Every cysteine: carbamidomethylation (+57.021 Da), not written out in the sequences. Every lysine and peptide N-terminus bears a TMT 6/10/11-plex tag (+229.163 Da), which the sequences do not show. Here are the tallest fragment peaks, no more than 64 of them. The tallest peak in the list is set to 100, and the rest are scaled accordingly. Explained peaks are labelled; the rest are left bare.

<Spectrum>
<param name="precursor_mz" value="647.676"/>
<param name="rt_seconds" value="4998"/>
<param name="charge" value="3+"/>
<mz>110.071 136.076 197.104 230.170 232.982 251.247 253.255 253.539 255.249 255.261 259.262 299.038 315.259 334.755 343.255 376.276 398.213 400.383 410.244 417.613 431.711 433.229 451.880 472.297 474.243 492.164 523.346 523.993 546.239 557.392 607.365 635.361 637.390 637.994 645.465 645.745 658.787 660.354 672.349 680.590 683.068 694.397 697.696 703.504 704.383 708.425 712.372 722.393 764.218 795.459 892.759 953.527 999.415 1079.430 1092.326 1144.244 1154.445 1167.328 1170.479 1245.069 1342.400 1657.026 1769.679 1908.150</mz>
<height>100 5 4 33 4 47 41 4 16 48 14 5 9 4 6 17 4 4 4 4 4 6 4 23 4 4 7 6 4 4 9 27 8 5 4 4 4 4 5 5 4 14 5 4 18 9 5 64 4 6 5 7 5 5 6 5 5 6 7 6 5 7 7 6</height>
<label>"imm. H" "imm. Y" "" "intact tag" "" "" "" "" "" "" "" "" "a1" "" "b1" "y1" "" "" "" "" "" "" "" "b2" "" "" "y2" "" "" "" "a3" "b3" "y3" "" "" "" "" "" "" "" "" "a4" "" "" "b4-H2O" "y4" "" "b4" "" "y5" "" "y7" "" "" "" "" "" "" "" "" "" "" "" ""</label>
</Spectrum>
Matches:
  IEYSHEGTSANFK	very strong, 99%
Molecular formula: C81[13C]8H135N19[15N]2O27 | Calculated monoisotopic mass: 1940.0045 Da | Backbone bonds with an ion: 10 of 12 | Neutral mass: 1940.006 Da | Order not shown by the fragments: H5-E6, G7-T8

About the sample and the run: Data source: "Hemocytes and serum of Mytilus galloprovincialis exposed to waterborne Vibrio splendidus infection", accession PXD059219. Source organism: Mytilus galloprovincialis. The proteins underwent trypsin digestion. The data come from LTQ Orbitrap Elite.